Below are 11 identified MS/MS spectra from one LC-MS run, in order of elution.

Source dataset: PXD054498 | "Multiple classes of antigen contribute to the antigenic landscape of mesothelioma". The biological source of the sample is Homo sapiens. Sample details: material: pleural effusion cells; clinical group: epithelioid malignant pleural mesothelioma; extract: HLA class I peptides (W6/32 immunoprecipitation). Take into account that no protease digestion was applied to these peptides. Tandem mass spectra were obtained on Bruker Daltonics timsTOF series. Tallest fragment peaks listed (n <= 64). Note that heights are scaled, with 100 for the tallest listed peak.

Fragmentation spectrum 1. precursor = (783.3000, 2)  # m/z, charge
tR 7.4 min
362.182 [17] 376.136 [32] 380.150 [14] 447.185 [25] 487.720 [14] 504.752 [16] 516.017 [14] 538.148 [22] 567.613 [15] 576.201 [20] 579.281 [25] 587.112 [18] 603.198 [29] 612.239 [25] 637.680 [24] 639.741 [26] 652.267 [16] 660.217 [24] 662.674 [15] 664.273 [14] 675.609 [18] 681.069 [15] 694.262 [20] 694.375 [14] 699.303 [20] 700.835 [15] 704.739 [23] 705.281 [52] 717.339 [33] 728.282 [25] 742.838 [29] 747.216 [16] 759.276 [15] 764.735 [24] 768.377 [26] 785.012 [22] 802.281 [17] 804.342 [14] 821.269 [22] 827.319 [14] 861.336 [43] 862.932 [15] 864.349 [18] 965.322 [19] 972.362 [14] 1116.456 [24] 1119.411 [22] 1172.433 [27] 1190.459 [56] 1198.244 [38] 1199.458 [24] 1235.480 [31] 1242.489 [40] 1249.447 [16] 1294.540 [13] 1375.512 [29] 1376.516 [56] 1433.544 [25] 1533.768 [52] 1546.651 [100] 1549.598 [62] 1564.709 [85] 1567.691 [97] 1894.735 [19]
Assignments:
  1376.516 b12
  1190.459 b10
  705.281 y7
  861.336 b7
  376.136 y4
  1172.433 b10-H2O
  447.185 y5
  1433.544 b13
  728.282 b6-H2O
  1119.411 b9
  802.281 y8-H2O
  972.362 b8-H2O
Interpretation: WTSDQQDEEAGEGN (strong)
PTMs: none; Elemental formula: C62H88N18O30; Precursor error: -3.8 ppm; Order not fixed by the main ion series: W1-D7, G11-E12

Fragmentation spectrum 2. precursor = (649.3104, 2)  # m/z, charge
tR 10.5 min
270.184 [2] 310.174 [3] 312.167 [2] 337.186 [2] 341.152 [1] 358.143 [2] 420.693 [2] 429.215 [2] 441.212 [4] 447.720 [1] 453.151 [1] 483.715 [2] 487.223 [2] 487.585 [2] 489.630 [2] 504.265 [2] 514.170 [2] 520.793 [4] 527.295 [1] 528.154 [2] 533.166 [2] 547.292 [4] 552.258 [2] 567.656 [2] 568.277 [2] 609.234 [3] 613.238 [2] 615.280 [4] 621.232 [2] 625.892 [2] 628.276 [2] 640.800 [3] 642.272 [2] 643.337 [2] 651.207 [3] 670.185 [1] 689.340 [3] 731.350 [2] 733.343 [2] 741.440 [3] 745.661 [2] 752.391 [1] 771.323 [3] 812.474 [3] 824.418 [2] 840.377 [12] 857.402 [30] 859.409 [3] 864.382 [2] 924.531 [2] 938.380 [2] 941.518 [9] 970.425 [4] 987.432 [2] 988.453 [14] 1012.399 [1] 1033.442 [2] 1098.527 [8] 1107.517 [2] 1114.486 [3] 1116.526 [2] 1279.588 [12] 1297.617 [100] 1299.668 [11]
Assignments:
  1297.617 precursor
  857.402 b7
  988.453 b8
  840.377 b7-NH3
  1098.527 b9-H2O
  970.425 b8-H2O
  441.212 y3
  310.174 y2
  640.800 precursor-NH3 2+
  771.323 y6
  429.215 b7 2+
  1116.526 b9
  487.223 internal RNTD
  420.693 b7-NH3 2+
  312.167 b5-H2O 2+
  527.295 b4
Interpretation: QEIRNTDMKY (strong)
PTMs: none; Elemental formula: C54H88N16O19S; Precursor error: -5.4 ppm; Order not fixed by the main ion series: Q1-R4, N5-D7

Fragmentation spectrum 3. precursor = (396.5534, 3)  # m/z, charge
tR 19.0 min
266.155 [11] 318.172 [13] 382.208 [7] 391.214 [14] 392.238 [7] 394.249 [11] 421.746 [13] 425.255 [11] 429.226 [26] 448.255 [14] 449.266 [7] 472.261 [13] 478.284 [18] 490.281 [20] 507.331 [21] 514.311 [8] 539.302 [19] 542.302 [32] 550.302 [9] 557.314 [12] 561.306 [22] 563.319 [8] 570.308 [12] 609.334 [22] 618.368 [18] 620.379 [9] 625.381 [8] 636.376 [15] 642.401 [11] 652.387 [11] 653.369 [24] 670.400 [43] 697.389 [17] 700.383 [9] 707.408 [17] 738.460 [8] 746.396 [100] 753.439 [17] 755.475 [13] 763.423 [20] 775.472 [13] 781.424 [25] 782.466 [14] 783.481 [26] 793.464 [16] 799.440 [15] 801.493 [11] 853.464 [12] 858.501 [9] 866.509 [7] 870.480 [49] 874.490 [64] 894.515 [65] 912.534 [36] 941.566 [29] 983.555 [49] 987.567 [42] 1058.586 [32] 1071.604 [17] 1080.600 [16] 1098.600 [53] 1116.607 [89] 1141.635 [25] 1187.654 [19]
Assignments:
  746.396 y5
  1116.607 y8
  874.490 y6
  1098.600 y8-H2O
  983.555 b8
  870.480 b7
  987.567 y7
  542.302 internal HKYL
  429.226 y6-NH3 2+
  561.306 b5-H2O
  609.334 y4
  507.331 internal IKHK
  1187.654 precursor
  707.408 b6
  318.172 y2
  557.314 internal KHKY
  853.464 b7-NH3
  394.249 internal KHK
  266.155 internal KH
  550.302 y8-NH3 2+
Interpretation: AEIKHKYLW (very strong)
PTMs: none; Elemental formula: C58H86N14O13; Precursor error: -9.7 ppm; Order not fixed by the main ion series: none

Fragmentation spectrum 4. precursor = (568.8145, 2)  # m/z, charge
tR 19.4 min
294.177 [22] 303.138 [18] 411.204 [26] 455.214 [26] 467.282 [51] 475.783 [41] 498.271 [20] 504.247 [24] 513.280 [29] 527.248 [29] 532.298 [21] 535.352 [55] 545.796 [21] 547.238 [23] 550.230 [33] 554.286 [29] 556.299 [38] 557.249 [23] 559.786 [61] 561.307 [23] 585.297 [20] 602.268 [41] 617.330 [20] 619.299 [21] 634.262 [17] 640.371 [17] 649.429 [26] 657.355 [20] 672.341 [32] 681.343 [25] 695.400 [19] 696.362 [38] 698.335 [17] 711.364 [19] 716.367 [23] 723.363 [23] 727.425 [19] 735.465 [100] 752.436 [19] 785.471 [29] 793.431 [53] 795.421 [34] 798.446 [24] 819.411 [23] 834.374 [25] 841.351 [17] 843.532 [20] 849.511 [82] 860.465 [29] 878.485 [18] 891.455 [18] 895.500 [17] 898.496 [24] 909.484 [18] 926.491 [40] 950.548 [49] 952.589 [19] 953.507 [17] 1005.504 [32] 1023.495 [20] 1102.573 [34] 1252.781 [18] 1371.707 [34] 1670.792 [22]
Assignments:
  735.465 y6
  849.511 y7
  535.352 y4
  950.548 y8
  475.783 y8 2+
  602.268 b6
  294.177 y2
Interpretation: GETNSLIKKF (very strong)
PTMs: none; Elemental formula: C51H85N13O16; Precursor error: -8.2 ppm; Order not fixed by the main ion series: G1-E2, S5-L6, I7-K8, K9-F10

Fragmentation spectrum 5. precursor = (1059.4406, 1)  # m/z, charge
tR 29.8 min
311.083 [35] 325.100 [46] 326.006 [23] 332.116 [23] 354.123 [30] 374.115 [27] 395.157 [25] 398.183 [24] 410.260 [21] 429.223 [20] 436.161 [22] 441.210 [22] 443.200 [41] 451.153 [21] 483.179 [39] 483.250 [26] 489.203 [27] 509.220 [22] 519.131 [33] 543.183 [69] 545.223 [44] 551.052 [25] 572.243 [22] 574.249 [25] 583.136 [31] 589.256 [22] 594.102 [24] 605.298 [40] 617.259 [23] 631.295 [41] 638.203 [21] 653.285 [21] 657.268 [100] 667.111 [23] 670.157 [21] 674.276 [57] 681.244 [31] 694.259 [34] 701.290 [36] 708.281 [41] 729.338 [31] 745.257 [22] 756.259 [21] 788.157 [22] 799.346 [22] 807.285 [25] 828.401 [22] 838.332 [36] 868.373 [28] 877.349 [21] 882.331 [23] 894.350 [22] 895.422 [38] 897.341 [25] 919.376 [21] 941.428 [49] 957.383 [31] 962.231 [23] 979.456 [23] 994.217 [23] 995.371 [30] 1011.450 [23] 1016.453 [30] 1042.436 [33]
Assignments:
  657.268 b6-NH3
  674.276 b6
  443.200 y4
  1042.436 precursor-NH3
  617.259 b5
  799.346 y7
  589.256 a5
  894.350 b8
  572.243 y5
  877.349 b8-NH3
Interpretation: MEVQEGYGF (very strong)
PTMs: none; Elemental formula: C47H66N10O16S; Precursor error: -4.3 ppm; Order not fixed by the main ion series: M1-E2, V3-Q4, Y7-G8

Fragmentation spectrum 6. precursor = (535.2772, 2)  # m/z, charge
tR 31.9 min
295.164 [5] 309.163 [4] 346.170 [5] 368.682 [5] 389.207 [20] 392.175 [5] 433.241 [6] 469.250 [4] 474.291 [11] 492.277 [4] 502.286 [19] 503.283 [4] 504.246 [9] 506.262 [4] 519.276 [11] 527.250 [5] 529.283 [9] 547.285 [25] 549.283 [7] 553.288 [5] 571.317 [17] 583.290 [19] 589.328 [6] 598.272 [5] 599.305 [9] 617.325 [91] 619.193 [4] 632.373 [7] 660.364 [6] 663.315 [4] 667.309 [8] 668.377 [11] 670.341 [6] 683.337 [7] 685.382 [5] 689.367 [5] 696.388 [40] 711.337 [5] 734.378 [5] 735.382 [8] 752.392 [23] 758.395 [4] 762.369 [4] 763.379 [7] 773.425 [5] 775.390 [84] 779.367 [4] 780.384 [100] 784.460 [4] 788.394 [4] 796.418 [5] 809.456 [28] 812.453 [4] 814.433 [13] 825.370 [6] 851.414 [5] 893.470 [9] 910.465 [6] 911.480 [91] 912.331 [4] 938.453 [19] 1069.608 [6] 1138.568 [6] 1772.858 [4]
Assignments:
  780.384 internal PKYIDY
  911.480 y7
  617.325 internal PKYID
  775.390 b7
  547.285 b5
  938.453 b8
  814.433 y6
  893.470 y7-H2O
  529.283 b5-H2O
  632.373 a6
  660.364 b6
  910.465 a8
  392.175 y3-H2O
  295.164 y2
  796.418 y6-H2O
Interpretation: SAPKYIDYL (very strong)
PTMs: none; Elemental formula: C51H76N10O15; Precursor error: -8.7 ppm; Order not fixed by the main ion series: S1-A2, K4-Y5

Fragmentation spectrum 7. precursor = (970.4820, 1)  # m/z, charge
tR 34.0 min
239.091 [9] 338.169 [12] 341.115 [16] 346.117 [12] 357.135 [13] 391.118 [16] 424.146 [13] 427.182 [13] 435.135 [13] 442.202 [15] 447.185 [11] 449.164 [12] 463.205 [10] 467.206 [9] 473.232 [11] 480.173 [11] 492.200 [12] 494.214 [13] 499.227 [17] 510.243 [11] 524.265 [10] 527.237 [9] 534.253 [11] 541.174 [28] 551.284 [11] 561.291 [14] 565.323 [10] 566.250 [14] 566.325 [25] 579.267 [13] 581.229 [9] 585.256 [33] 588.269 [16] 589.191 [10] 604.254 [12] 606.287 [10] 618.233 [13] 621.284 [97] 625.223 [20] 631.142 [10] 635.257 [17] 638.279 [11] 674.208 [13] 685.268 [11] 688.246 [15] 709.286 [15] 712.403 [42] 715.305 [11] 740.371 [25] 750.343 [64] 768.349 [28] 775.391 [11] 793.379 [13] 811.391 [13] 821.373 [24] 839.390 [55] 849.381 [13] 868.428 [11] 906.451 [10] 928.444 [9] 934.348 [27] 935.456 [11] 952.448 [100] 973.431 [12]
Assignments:
  621.284 b5
  750.343 b6-H2O
  839.390 b7
  712.403 y6
  768.349 b6
  821.373 b7-H2O
  811.391 a7
  604.254 b5-NH3
  534.253 b4
  565.323 y5
Interpretation: EEFKSFAL (very strong)
PTMs: none; Elemental formula: C46H67N9O14; Precursor error: -6.2 ppm; Order not fixed by the main ion series: none

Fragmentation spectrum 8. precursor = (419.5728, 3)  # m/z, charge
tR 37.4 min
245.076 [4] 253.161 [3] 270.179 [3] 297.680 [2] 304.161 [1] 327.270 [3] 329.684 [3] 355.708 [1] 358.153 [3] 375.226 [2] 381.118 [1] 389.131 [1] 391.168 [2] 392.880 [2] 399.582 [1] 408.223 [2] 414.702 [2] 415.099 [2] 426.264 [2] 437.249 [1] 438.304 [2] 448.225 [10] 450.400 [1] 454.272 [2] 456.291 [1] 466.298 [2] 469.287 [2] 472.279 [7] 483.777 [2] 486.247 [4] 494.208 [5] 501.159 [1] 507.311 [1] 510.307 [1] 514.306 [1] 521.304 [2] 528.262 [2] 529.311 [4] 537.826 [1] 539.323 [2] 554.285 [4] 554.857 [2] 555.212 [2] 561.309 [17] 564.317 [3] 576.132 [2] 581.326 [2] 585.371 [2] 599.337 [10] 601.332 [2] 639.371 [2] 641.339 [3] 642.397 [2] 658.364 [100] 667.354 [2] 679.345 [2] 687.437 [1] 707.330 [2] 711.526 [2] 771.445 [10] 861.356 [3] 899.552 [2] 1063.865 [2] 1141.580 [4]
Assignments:
  658.364 y5
  561.309 y4
  448.225 y3
  599.337 b5
  771.445 y6
  245.076 b2
  486.247 b4
  641.339 y5-NH3
  329.684 y5 2+
  358.153 b3
  899.552 y7
  679.345 b6-NH3
  454.272 internal PIRS
  581.326 b5-H2O
Interpretation: DELKIPIRSW (strong)
PTMs: none; Elemental formula: C58H93N15O16; Precursor error: +3.3 ppm; Order not fixed by the main ion series: D1-E2, R8-W10

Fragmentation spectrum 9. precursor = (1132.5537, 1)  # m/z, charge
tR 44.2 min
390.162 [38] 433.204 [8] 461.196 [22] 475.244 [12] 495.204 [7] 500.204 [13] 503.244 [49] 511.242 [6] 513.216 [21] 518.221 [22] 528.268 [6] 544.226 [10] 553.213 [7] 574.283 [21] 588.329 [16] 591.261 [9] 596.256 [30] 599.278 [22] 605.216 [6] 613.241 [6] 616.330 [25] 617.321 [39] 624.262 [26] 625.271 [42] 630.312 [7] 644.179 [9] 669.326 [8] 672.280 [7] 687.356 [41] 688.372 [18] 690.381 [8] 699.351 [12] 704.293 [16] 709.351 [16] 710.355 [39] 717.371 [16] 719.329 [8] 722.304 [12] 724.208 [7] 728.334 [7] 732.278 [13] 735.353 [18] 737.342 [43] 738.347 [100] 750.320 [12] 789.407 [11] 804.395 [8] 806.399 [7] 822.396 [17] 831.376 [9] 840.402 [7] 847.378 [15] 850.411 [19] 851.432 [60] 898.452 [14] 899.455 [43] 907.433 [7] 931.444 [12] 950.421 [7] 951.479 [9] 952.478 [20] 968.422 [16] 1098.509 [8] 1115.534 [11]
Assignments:
  737.342 b6
  624.262 b5
  461.196 b4
  850.411 b7
  709.351 a6
  898.452 y7
  1115.534 precursor-NH3
  951.479 b8
  719.329 b6-H2O
  433.204 a4
Interpretation: AYPEYLITY (strong)
PTMs: none; Elemental formula: C56H77N9O16; Precursor error: -2.1 ppm; Order not fixed by the main ion series: A1-Y2, P3-E4

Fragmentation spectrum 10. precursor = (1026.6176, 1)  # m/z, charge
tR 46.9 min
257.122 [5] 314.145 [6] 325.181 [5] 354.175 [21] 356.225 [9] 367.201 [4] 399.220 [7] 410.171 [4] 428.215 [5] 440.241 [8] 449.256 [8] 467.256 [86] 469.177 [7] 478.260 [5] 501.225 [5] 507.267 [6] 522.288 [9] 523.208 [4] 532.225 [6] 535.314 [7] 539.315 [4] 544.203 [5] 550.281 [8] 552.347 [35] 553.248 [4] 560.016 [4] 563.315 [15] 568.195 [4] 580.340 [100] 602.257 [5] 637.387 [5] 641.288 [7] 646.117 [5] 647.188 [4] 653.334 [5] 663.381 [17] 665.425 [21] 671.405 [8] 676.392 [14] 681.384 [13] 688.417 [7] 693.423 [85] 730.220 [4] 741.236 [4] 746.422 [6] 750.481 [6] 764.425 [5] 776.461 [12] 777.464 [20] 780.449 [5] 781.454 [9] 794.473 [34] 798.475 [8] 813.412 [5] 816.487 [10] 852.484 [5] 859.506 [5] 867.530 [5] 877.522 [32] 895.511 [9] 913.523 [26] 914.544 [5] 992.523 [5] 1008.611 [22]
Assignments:
  580.340 b5
  467.256 b4
  693.423 b6
  552.347 a5
  794.473 b7
  913.523 y8
  1008.611 precursor-H2O
  665.425 a6
  354.175 internal PQQ
  563.315 b5-NH3
  676.392 b6-NH3
  681.384 internal PQQLLT
  776.461 b7-H2O
  816.487 y7
  895.511 b8
  798.475 y7-H2O
  688.417 y6
  257.122 internal QQ
  867.530 a8
Interpretation: IPQQLLTTL (very strong)
PTMs: none; Elemental formula: C47H83N11O14; Precursor error: -1.7 ppm; Order not fixed by the main ion series: none

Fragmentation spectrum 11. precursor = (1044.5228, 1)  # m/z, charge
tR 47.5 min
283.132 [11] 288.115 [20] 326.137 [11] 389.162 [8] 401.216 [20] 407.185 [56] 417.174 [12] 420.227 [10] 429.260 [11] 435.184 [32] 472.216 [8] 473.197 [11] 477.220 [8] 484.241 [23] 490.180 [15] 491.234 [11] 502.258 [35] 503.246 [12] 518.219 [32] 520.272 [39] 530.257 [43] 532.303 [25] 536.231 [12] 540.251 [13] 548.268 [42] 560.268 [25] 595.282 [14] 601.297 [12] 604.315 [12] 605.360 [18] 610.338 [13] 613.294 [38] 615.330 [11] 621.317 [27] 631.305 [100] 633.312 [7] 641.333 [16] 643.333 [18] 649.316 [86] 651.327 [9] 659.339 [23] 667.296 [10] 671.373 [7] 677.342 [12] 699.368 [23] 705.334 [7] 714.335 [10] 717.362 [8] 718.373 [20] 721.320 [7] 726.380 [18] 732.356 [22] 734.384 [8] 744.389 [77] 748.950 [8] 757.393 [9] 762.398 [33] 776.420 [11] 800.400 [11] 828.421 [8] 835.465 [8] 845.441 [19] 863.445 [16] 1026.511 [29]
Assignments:
  631.305 b6-H2O
  649.316 b6
  744.389 b7-H2O
  407.185 a4
  530.257 b5-H2O
  548.268 b5
  520.272 a5
  762.398 b7
  435.184 b4
  1026.511 precursor-H2O
  621.317 a6
  288.115 b3
  845.441 b8-H2O
  863.445 b8
  610.338 y5
  417.174 b4-H2O
Interpretation: TEGFITLTY (very strong)
PTMs: none; Elemental formula: C49H73N9O16; Precursor error: -1.9 ppm; Order not fixed by the main ion series: T1-G3